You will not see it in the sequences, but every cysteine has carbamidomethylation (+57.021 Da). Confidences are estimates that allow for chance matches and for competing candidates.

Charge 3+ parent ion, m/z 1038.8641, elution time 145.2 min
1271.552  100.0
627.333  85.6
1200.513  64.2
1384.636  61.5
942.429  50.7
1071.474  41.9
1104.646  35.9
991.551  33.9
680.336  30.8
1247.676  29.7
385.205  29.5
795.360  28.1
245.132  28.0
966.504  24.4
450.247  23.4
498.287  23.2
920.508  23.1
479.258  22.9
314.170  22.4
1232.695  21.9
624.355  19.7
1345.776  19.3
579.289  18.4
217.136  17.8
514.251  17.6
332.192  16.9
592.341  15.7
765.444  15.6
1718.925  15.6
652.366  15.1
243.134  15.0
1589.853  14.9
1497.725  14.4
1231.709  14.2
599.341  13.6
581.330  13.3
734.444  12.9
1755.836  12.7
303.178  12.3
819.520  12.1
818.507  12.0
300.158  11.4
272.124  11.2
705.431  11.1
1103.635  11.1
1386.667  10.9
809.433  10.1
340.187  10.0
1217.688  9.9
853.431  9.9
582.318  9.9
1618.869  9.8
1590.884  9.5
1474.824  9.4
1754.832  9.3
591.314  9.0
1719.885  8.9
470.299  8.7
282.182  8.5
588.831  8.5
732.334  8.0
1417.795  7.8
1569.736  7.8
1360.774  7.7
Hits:
* LAEALEPELPLALGEAILAEEFDTEFQR, probability 99%
Elemental formula: C141H220N32O47
Calculated mass: 3113.5809 Da
Share of listed intensity explained: 61%
Backbone bonds with an ion: 20 of 27
Measured neutral mass: 3113.570 Da
Order not shown by the fragments: L1-E3, P7-E8, P10-A12, E15-A16, Q27-R28
Ions assigned: y(2) = 303.18, y(3) = 450.25, y(4) = 579.29, y(5) = 680.34, y(6) = 795.36, y(7) = 942.43, y(8) = 1071.47, y(9) = 1200.51, y(10) = 1271.55, y(11) = 1384.64, y(12) = 1497.73, y(15) = 1754.83, b(3) = 314.17, b(4) = 385.21, b(5) = 498.29, b(6) = 627.33, b(8) = 853.43, b(9) = 966.50, b(12) = 1247.68, b(13) = 1360.77, b(14) = 1417.80, a(5) = 470.30, a(6) = 599.34, int LE = 243.13, int AEA = 272.12, int PLA = 282.18, int LGE = 300.16, int LEP = 340.19, int PLALGE = 581.33, y(15) isotope = 1755.84
Likely co-fragmented peptide: MLLEDELQDAVLLLFANK, charge 2, m/z 1038.06; its peaks: b(2) = 245.13, y(3) = 332.19, y(4) = 479.26, y(5) = 592.34, y(6) = 705.43, y(7) = 818.51, y(11) = 1231.71

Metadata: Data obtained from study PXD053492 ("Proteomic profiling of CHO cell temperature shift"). Organism: Cricetulus griseus. Conditions of this sample: strain: CHO-K1 (monoclonal antibody producing); material: cells; medium: SFM-II; treatment: 37 °C (no shift). Protease for the digest: trypsin. Spectra were recorded on Orbitrap Eclipse using HCD fragmentation.